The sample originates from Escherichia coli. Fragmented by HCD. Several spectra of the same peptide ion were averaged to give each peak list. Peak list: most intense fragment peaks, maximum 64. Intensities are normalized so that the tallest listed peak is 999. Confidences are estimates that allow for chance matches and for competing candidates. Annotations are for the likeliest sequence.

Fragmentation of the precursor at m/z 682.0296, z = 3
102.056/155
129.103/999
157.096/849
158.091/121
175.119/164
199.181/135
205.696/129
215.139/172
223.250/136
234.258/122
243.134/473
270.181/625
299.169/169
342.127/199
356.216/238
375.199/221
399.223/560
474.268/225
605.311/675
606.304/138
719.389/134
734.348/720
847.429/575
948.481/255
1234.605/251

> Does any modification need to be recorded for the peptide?
Yes, modified as follows: carbamylation on the N-terminus.

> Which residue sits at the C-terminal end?
R = arginine.

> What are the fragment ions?
175.119 y1
375.199 y3
474.268 y4
605.311 y5
734.348 y6
847.429 y7
948.481 y8
1234.605 y11
157.096 b1
270.181 b2
399.223 b3
158.091 y1-NH3
129.103 a1
215.139 internal TL
243.134 internal LE
299.169 internal LQG
356.216 internal LEL
102.056 imm(E)
606.304 y5 isotope

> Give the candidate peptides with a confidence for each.
1. [Carbamyl]-LLELQGIANTTLEMVAER (0.99)

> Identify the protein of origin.
HTH-type transcriptional regulator YjdC (yjdC, P0ACU7), residues 13 to 30.